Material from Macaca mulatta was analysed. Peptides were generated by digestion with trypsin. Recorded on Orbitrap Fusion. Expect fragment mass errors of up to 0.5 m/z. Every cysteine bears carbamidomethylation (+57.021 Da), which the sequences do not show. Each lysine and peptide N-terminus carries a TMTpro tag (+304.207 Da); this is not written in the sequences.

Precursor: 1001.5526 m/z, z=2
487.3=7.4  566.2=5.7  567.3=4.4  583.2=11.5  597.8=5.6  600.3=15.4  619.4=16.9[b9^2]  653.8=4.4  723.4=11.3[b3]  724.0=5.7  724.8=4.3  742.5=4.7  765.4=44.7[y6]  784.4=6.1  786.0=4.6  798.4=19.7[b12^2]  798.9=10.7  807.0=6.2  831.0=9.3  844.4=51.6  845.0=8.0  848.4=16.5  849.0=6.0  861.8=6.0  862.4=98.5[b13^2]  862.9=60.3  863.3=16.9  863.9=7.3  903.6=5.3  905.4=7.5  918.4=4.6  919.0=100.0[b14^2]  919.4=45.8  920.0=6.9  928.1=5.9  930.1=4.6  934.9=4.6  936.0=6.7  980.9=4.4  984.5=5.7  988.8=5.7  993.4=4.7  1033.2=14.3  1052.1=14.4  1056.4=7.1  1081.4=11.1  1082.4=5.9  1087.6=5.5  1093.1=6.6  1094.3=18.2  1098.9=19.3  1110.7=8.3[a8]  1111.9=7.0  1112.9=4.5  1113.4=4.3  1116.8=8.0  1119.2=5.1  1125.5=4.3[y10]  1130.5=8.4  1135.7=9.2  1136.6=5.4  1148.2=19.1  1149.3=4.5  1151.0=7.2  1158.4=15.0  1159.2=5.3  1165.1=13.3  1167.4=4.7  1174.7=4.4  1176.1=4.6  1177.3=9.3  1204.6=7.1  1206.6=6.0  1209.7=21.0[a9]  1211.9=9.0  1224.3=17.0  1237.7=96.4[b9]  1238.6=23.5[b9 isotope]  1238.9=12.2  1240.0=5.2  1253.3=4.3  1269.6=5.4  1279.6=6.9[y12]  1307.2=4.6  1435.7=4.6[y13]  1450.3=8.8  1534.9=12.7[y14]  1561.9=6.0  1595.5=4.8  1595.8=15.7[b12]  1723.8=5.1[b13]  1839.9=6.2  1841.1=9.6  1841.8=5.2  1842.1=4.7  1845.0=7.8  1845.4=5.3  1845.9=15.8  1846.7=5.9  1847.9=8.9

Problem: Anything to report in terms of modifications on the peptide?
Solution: No modification to report.

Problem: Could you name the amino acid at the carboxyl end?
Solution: It is phenylalanine (F).

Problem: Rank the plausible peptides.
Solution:
#1 YVRPGGGFVPNFQLF (confidence 99%)